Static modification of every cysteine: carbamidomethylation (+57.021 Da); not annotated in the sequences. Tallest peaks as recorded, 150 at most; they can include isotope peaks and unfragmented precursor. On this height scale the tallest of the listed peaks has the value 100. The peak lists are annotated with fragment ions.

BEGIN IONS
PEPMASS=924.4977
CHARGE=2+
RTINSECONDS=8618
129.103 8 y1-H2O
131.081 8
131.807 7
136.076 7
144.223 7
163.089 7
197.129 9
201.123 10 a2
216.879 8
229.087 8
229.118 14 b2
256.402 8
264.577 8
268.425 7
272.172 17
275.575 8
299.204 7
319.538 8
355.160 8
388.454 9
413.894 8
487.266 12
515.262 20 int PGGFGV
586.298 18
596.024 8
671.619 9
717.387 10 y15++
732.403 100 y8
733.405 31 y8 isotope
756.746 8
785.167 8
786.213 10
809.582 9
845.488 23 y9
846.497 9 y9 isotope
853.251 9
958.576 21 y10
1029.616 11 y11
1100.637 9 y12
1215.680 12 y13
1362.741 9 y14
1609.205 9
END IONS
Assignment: LDVSAFDAAIIPGGFGVAK
Est. probability: 99%
Modifications: none
Elemental formula: C86H134N20O25
Theoretical neutral mass: 1846.9829 Da
Precursor mass error: -1.1 ppm
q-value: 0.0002
Protein's organism: Sparus aurata
Precursor neutral mass: 1846.981 Da
Order taken from the database: L1-D2, V3-S4, P12-K19

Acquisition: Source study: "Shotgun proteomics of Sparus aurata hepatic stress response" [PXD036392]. Sampled organism(s): Sparus aurata. Recorded for this sample: material: liver; trial: hypoxia; time: 48 h. Digestion protease: trypsin. The spectra were recorded on Q Exactive.